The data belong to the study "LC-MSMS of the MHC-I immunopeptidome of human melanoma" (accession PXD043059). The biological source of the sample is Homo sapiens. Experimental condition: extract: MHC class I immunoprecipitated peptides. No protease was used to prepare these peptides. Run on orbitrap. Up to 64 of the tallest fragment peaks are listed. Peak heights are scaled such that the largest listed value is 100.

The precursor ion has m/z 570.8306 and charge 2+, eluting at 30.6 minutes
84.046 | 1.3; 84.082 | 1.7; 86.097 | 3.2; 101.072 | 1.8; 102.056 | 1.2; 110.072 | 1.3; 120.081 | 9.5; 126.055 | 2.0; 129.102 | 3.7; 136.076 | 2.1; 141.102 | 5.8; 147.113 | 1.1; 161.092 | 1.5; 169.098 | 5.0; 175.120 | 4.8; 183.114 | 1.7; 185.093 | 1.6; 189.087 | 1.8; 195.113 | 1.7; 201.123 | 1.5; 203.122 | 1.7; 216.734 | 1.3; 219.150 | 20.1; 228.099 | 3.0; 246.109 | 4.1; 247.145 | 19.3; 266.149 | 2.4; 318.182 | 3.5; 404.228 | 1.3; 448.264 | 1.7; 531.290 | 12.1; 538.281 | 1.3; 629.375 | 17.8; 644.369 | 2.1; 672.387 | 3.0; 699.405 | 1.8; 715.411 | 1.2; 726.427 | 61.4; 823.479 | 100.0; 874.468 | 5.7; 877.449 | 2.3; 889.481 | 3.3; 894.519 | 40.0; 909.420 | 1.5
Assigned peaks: y1 +R at 175.120; y3 +TQ at 404.228; y5 +PK at 629.375; y6 +P at 726.427; y7 +P at 823.479; y8 +A at 894.519; b2 +FV at 247.145; b3 +A at 318.182; a2 at 219.150; internal AP-CO at 141.102; internal AP at 169.098; internal PP at 195.113; internal APP at 266.149; imm. Q-NH3 at 84.046; imm. K-NH3 at 84.082; imm. Q at 101.072; imm. F at 120.081
Peptide candidates:
1) FVAPPPKTQR | 99%
Modified residues: none; Theoretical neutral mass: 1139.6451 Da; Share of listed intensity explained: 81%; Order not fixed by the main ion series: F1-V2, P6-K7, T8-Q9